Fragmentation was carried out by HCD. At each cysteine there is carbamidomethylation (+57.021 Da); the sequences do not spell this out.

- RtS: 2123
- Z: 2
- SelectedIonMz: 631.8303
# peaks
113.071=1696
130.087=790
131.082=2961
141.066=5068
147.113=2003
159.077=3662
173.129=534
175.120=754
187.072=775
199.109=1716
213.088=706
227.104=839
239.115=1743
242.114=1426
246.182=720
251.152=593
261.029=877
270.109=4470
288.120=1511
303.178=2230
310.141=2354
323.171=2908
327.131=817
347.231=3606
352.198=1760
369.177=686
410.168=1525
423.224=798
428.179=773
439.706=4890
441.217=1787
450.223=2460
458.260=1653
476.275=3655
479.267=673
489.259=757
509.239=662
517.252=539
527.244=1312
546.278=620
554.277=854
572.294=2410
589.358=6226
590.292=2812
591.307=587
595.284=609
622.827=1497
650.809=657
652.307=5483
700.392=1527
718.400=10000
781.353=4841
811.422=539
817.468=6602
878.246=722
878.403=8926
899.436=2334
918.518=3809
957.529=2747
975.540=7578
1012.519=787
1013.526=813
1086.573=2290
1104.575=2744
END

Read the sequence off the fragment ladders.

For the precursor at m/z 631.8303 in charge state 2+, the neutral mass is 1261.646 Da.

Here is the y series, read from the C-terminus and starting from water plus a proton (19.018):
y1 147.113: +128.095 = K
y2 246.182: +99.069 = V
y3 347.231: +101.049 = T
y4 476.275: +129.044 = E
y5 589.358: +113.083 = L/I
y6 718.400: +129.042 = E
y7 817.468: +99.068 = V
y8 918.518: +101.050 = T
y9 975.540: +57.022 = G
y10 1104.575: +129.035 = E
How far from the last y ion to MH+? 158.08 = a gap that could be A + S, or G + T

For the b series, read from the N-terminus and start from a proton (1.007):
b2 159.077: +158.070 = a gap that could be A + S, or G + T
b3 288.120: +129.043 = E

The steps fix (158.070 Da)EGTVELETVK, where a mass stands for residues that they leave open. Read L as L or I.

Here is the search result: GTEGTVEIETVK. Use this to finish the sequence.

Gap 158.070 -> GT (158.069)
The whole peptide comes to 1261.640 Da, against 1261.646 measured.

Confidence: 99%
Peak assignments:
- 130.087: y1-NH3
- 131.082: a2
- 141.066: b2-H2O
- 147.113: y1
- 159.077: b2
- 187.072: internal-EG
- 246.182: y2
- 270.109: b3-H2O
- 288.120: b3
- 327.131: b4-H2O
- 347.231: y3
- 428.179: b5-H2O
- 458.260: y4-H2O
- 476.275: y4
- 479.267: y9-H2O²⁺
- 527.244: b6-H2O
- 589.358: y5
- 622.827: precursor-H2O²⁺
- 700.392: y6-H2O
- 718.400: y6
- 817.468: y7
- 918.518: y8
- 957.529: y9-H2O
- 975.540: y9
- 1086.573: y10-H2O
- 1104.575: y10